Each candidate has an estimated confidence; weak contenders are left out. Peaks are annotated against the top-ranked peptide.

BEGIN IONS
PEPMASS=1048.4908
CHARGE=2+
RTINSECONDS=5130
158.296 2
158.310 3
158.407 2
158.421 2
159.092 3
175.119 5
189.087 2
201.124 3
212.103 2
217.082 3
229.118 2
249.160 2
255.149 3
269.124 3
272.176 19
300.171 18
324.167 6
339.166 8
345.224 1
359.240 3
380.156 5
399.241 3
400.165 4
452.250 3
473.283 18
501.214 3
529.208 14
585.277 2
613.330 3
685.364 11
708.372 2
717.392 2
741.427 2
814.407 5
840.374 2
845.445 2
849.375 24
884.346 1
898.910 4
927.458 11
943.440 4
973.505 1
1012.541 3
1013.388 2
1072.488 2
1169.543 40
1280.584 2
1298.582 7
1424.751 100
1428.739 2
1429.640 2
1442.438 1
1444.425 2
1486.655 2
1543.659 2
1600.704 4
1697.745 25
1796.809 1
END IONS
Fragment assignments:
  1169.543 y11
  1697.745 y17
  849.375 y17^2
  272.176 a2
  473.283 y5
  300.171 b2
  529.208 internal-PGGGME
  685.364 y7
  1298.582 y12
  175.119 y1
  814.407 y8
  898.910 y18^2
  1600.704 y16
  400.165 internal-PGGGM
  943.440 y9
  269.124 internal-PGGG
  399.241 b3
  159.092 immonium W
  1543.659 y15
  840.374 y17-18^2
  1486.655 y14
  585.277 y11^2
  1429.640 y13
  212.103 internal-PGG
  1280.584 y12-18
  1072.488 y10
  1796.809 y18
  345.224 y3
Best match: WIVPGGGMEPEEEPDGAAVR - 99%
Modified residues: none; Formula: C91H138N24O31S; Theoretical neutral mass: 2094.9681 Da; Precursor error: -0.5 ppm; Share of listed intensity explained: 55%; Cleavages seen: 15 of 19; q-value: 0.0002; Neutral mass: 2094.967 Da; Order not shown by the fragments: W1-I2, P14-D15, G16-A17, A18-V19

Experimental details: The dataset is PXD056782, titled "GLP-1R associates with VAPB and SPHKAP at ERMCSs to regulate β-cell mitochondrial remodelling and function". Taxonomy: Rattus norvegicus. The peptides come from proteins digested with trypsin. Which instrument and fragmentation? Q Exactive and HCD.